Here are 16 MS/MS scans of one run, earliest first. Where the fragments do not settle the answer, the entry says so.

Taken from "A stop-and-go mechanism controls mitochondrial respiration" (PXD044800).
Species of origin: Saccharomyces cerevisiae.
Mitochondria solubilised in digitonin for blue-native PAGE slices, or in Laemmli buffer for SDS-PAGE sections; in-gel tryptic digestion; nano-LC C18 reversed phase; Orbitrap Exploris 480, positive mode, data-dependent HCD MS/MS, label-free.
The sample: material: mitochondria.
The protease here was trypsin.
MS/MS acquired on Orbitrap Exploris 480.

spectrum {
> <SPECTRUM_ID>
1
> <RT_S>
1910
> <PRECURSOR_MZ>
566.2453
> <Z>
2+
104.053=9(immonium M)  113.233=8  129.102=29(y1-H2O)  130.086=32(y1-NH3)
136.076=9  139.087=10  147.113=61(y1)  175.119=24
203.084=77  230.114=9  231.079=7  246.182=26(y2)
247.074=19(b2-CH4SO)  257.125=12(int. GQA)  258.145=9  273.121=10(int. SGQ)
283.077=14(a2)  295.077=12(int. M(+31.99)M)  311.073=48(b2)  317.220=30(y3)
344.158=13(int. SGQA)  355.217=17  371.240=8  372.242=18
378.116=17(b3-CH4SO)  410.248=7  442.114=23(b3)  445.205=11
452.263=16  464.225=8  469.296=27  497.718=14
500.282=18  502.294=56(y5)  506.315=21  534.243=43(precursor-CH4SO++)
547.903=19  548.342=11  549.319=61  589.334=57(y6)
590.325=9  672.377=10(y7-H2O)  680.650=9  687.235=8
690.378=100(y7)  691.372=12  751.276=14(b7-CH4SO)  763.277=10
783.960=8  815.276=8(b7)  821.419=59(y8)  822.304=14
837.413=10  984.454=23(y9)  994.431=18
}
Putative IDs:
  M(+15.99)M(+31.99)MTSGQAVK: very likely
Order not shown by the fragments: G6-Q7

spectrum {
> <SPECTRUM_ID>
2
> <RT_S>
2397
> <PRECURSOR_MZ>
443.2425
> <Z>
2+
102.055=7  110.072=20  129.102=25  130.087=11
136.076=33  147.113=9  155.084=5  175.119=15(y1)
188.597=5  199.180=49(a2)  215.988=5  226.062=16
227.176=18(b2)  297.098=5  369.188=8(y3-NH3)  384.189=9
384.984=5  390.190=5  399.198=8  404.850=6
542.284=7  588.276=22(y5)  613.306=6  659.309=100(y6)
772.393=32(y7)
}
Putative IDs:
  ILAS(+27.99)SPNR: toss-up
  ILASS(+27.99)PNR: toss-up
Same sequence; the site is what is uncertain.

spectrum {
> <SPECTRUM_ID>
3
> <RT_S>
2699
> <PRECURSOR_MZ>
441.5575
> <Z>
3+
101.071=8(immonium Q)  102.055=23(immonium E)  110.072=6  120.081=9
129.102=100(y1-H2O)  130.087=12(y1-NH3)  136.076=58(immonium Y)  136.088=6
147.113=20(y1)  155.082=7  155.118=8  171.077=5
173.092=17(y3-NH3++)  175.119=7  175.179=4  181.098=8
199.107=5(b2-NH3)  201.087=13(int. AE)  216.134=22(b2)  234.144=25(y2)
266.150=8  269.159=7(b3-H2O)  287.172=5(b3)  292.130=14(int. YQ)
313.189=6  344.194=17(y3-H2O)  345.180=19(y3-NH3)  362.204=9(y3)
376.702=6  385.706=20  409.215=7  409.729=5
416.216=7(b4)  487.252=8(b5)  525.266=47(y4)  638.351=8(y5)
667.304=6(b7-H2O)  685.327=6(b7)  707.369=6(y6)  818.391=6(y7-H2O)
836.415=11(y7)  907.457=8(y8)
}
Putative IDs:
  SKAEAES(-18.01)LYQSK: likely
  SKAEAE(-18.01)SLYQSK: long shot
Same sequence; the site is what is uncertain.

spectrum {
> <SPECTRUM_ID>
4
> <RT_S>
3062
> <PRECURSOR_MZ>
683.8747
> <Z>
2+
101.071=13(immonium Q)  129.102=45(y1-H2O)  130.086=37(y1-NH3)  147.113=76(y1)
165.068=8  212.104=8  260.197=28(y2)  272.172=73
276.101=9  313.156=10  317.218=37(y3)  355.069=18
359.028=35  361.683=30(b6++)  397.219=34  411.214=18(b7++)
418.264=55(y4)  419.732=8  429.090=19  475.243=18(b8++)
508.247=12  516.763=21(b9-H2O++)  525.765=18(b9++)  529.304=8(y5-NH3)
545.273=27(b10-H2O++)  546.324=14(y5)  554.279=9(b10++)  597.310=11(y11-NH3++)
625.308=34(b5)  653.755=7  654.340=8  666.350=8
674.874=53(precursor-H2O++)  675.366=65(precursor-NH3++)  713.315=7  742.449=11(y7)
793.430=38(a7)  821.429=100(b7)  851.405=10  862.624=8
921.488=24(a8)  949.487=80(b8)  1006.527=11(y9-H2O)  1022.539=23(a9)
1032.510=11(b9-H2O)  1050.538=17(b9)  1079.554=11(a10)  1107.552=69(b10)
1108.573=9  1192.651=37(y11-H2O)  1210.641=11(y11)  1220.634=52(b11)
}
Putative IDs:
  RSVH(+15.99)EPVQTGLK: likely

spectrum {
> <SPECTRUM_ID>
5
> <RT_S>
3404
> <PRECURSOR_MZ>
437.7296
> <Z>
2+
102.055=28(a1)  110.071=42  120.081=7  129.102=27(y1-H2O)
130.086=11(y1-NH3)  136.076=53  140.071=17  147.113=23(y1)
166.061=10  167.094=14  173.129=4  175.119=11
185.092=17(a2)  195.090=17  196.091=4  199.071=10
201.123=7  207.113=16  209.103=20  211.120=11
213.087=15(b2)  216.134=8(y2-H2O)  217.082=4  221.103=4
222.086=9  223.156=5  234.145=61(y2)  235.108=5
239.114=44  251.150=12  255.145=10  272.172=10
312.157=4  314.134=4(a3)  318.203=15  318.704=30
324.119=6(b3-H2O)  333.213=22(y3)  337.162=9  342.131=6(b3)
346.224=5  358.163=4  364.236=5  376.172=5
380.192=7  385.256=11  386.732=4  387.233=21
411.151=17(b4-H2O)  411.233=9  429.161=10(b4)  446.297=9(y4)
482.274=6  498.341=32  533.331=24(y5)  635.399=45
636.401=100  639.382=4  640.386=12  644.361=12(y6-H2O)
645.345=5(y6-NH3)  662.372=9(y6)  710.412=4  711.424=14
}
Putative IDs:
  ET(-18.01)ESLVSK: toss-up
  E(-18.01)TESLVSK: long shot
Same sequence; the site is what is uncertain.

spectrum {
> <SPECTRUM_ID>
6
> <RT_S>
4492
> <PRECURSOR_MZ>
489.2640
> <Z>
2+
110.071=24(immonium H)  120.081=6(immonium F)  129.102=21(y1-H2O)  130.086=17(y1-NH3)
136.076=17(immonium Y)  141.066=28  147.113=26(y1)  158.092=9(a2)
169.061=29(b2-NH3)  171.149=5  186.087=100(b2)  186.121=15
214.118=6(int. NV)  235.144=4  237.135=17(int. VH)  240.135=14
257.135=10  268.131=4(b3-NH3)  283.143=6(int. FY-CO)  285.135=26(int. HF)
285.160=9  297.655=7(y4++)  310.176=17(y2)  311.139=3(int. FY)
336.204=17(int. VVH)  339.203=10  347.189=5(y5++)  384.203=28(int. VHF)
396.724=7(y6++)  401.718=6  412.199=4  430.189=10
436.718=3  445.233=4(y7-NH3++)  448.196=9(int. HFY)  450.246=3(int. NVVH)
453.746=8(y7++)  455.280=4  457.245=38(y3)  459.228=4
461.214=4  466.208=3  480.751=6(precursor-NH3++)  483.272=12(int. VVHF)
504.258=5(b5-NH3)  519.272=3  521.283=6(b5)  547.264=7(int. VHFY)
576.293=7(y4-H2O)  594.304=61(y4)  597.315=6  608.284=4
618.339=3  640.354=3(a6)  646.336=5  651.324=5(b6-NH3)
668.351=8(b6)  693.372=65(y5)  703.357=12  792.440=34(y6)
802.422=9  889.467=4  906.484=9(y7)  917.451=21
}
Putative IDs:
  ANVVHFYK: near certain
Order not shown by the fragments: none

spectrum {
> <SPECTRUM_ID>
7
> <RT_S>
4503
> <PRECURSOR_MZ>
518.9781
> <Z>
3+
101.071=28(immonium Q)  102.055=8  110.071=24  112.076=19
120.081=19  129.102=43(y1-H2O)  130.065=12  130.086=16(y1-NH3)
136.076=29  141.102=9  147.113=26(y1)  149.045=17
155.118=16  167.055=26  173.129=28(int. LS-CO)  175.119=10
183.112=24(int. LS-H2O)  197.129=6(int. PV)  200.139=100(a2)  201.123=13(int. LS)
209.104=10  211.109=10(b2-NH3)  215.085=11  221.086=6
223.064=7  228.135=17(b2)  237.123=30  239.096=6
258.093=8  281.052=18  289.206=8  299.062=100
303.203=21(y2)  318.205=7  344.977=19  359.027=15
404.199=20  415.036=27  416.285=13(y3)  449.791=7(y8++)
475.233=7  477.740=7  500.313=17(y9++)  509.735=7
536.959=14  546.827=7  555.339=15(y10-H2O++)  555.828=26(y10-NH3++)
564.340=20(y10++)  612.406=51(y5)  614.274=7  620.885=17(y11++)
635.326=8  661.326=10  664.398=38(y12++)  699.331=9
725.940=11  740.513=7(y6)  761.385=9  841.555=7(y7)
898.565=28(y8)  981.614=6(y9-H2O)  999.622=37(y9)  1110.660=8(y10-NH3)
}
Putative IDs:
  NLSLQTGTKPVLK(+27.99)K: very likely
Order not shown by the fragments: N1-L2, P10-V11

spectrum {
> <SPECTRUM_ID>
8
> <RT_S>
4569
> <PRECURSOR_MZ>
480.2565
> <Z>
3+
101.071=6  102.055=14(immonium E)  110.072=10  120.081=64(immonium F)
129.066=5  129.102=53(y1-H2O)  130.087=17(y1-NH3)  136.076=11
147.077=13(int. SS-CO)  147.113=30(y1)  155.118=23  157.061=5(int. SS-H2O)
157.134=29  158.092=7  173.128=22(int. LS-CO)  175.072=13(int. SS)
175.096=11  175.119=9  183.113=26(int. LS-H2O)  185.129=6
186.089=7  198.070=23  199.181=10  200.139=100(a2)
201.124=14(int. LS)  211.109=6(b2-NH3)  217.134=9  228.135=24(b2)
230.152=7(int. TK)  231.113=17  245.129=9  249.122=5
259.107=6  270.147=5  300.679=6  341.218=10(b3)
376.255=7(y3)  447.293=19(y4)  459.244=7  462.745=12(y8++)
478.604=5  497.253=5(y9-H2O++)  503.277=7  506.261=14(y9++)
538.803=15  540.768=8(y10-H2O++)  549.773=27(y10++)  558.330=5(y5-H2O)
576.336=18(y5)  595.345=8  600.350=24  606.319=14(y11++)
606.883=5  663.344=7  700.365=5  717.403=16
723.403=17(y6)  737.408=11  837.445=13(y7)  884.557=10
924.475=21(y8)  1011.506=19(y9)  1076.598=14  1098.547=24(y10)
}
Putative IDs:
  NLLSSSNFEATKK: near certain
Order not shown by the fragments: N1-L2, T11-K12

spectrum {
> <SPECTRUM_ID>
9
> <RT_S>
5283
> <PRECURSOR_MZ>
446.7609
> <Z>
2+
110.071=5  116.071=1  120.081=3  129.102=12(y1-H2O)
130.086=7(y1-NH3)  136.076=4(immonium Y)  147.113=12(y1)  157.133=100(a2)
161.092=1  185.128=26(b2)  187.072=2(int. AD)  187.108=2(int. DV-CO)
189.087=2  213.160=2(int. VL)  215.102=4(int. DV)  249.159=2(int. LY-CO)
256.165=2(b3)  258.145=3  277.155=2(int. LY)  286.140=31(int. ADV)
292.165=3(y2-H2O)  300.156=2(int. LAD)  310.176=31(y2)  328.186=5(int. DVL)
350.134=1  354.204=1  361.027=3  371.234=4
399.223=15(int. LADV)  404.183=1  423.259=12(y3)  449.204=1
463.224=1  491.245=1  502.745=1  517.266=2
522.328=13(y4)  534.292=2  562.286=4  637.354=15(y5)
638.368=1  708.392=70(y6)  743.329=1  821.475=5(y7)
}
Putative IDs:
  ALADVLYK: near certain
Order not shown by the fragments: none

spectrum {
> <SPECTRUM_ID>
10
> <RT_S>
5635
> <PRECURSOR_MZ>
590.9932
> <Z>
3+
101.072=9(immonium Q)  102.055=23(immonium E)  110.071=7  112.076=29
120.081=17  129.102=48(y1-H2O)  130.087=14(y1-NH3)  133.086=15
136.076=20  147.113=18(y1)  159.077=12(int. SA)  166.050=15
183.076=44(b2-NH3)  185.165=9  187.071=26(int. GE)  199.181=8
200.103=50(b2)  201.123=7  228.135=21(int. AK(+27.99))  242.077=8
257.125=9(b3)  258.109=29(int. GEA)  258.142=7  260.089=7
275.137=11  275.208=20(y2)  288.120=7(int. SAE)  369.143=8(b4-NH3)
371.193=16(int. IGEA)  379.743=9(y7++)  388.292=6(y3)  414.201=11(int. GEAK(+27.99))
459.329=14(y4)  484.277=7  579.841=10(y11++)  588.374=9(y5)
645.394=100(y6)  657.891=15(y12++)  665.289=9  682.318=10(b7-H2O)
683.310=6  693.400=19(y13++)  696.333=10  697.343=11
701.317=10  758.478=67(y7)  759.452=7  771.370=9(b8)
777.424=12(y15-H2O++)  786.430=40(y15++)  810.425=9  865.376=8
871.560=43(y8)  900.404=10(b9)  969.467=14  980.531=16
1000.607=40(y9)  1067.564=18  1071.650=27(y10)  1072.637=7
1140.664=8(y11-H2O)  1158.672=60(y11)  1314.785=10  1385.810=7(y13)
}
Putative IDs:
  AQGEAK(+27.99)SAELIGEAIKK: very likely
Order not shown by the fragments: A1-Q2

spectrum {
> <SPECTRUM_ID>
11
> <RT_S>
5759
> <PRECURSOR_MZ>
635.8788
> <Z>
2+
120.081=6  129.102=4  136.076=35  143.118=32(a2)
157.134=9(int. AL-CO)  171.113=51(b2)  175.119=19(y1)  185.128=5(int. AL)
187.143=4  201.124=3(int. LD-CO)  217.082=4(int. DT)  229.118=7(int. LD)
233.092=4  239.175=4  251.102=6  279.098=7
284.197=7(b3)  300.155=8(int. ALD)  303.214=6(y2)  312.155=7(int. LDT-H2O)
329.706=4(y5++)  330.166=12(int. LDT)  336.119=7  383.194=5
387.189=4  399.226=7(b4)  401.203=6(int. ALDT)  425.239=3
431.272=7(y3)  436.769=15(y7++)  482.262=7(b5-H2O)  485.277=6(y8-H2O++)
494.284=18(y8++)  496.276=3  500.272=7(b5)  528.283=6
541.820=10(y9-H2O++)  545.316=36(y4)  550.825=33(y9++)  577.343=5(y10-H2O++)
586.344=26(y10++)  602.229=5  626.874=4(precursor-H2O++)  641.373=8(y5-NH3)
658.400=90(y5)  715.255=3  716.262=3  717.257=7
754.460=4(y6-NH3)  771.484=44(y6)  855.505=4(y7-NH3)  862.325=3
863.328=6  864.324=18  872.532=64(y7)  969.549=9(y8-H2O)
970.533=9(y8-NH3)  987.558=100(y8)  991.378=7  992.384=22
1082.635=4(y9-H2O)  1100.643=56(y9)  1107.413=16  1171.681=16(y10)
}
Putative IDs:
  VALDTILNQKR: near certain
Order not shown by the fragments: none

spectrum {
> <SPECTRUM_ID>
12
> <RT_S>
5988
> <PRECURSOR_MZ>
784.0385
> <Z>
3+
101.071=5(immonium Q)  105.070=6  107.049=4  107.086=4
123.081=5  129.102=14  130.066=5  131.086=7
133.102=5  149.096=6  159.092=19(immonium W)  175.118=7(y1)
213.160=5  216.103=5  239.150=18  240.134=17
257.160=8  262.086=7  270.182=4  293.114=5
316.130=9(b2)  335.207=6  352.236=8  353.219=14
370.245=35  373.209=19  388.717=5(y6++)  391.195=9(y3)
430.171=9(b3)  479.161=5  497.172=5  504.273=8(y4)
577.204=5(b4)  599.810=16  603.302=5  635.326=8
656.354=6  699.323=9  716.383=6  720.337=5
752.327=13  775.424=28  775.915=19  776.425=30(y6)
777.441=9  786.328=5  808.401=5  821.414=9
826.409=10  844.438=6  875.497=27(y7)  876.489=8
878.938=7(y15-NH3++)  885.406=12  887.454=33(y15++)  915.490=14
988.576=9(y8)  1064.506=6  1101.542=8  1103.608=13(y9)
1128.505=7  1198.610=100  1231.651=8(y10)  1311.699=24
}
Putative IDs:
  WENM(+15.99)PSTEQQDIVSK(+57.02)LSER: likely

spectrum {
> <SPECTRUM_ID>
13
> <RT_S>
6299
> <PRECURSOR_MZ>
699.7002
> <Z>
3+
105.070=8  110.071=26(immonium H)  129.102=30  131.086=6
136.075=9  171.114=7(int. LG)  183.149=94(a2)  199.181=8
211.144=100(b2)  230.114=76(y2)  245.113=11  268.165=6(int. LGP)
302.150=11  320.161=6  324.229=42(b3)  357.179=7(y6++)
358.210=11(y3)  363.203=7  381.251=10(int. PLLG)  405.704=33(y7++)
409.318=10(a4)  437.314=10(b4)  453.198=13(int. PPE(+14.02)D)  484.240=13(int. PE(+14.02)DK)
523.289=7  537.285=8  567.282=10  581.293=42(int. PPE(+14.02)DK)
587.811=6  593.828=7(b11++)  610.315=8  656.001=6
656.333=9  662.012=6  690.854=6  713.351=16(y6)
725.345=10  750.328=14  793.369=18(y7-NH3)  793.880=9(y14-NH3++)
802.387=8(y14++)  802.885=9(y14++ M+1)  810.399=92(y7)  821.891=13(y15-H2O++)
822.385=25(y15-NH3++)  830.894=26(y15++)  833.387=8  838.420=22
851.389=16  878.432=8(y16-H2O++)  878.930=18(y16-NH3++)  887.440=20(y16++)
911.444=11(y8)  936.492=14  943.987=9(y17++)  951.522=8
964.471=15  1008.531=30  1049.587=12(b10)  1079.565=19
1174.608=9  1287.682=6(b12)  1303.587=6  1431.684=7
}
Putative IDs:
  IPLLGPTLEDHTPPE(+14.02)DKPN: toss-up
  IPLLGPTLEDHTPPED(+14.02)KPN: long shot
Same sequence; the site is what is uncertain.

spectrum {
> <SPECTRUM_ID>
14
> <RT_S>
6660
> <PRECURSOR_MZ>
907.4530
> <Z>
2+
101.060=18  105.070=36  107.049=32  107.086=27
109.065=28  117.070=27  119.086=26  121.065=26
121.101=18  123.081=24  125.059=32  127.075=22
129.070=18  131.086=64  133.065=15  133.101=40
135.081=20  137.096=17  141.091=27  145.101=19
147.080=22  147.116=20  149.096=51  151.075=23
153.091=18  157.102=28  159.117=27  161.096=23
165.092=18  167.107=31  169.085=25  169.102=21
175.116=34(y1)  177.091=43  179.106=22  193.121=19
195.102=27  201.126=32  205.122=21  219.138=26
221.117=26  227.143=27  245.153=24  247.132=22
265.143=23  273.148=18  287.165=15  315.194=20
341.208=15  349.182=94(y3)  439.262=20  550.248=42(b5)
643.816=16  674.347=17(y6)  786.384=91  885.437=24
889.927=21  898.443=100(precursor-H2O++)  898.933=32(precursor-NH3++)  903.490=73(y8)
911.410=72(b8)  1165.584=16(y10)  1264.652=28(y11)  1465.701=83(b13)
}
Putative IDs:
  LEGIDVFDTKPLDSSR with a sodium ion in place of a proton (+21.982 Da); the site is not settled: toss-up

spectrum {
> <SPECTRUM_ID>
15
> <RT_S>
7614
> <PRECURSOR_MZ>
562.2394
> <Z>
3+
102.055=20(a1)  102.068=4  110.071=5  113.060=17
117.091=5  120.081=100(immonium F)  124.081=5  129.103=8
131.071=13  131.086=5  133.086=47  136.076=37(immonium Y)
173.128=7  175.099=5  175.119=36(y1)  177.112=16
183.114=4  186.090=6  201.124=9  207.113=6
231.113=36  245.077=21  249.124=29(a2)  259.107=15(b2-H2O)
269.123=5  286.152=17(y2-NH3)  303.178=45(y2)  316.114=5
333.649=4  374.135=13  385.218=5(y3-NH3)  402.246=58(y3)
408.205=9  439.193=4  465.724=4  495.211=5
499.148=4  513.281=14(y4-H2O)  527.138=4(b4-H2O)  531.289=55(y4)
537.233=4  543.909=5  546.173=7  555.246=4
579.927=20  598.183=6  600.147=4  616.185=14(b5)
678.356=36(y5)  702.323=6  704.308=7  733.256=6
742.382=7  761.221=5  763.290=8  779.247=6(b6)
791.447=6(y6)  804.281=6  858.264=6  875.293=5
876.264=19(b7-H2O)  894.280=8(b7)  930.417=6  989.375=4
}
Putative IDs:
  EFDEAYDLFEVQR and an aluminium ion in place of three protons (+23.958 Da), position not fixed by the fragments: very likely

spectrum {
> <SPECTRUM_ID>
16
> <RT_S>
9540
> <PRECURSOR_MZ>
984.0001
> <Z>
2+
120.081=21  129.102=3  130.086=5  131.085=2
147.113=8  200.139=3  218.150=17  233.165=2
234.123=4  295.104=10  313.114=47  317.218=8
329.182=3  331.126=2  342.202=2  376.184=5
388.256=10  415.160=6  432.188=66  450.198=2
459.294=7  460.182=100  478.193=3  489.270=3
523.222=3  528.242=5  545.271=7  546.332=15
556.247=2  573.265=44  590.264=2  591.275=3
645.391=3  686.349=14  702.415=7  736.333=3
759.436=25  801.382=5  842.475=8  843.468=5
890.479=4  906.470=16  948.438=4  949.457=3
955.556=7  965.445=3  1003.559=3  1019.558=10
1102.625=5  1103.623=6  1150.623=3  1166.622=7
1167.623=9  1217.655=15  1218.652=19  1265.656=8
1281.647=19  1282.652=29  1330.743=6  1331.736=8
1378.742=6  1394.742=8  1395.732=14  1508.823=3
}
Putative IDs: not identified